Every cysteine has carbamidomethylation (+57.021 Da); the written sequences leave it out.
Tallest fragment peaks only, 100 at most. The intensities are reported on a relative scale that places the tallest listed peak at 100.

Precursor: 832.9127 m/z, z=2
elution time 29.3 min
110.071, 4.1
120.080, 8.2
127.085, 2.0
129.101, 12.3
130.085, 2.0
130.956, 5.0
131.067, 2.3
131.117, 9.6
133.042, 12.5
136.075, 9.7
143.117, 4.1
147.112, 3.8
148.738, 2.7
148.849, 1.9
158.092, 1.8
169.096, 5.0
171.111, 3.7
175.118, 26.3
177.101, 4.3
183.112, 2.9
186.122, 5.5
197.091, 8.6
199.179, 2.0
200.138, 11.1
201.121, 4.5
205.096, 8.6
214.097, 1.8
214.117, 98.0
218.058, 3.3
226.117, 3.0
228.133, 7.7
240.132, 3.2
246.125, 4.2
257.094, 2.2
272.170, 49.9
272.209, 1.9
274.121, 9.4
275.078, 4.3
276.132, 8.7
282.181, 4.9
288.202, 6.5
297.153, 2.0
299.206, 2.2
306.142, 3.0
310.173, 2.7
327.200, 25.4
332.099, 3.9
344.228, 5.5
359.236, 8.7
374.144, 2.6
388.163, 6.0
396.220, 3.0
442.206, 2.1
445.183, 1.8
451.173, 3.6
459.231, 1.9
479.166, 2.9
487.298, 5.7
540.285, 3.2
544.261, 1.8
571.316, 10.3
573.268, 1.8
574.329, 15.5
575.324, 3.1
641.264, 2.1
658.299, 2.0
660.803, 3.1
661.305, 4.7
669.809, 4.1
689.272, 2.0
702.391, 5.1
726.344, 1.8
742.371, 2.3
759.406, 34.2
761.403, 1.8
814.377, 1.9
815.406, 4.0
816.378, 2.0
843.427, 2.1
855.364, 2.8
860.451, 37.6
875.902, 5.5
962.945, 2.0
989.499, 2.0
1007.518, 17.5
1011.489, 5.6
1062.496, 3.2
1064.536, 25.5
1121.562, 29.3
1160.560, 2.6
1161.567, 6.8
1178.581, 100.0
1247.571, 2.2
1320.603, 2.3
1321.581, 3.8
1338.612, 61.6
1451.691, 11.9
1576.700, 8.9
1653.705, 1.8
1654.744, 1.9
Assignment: VNLCGGGFTGQSQALR (prob. 99%)
Modified residues: only the fixed ones; Formula: C69H113N23O23S; Error: +0.5 ppm; Matched intensity: 73%; Precursor neutral mass: 1663.811 Da; Order not fixed by the main ion series: V1-N2
Labelled peaks: {"y1": 175.118, "y2": 288.202, "y3": 359.236, "y4": 487.298, "y5": 574.329, "y6": 702.391, "y7": 759.406, "y8": 860.451, "y9": 1007.518, "y10": 1064.536, "y11": 1121.562, "y12": 1178.581, "y13": 1338.612, "y13++": 669.809, "y14": 1451.691, "y14++": 726.344, "b2": 214.117, "b3": 327.200, "b7": 658.299, "y1-NH3": 158.092, "y7-NH3": 742.371, "y8-NH3": 843.427, "y9-H2O": 989.499, "y12-H2O": 1160.560, "y12-NH3": 1161.567, "y13-H2O": 1320.603, "y13-NH3": 1321.581, "y13-H2O++": 660.803, "y13-NH3++": 661.305, "b2-NH3": 197.091, "b3-NH3": 310.173, "b7-NH3": 641.264, "a2": 186.122, "a3": 299.206, "internal GF-CO": 177.101, "internal NL-CO": 200.138, "internal GF": 205.096, "internal CG": 218.058, "internal NL": 228.133, "internal LC-CO": 246.125, "internal LC": 274.121, "internal CGG": 275.078, "internal GFT": 306.142, "internal CGGG": 332.099, "internal NLC": 388.163, "internal NLCG": 445.183, "imm(F)": 120.080, "imm(C(cam))": 133.042}

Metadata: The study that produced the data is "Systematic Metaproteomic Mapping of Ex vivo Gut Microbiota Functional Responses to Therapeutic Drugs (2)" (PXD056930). Recorded for this sample: organism: human gut metagenome; material: feces (ex vivo cultured gut microbiota). For digestion, trypsin was used. Acquired on Orbitrap Exploris 480 with HCD.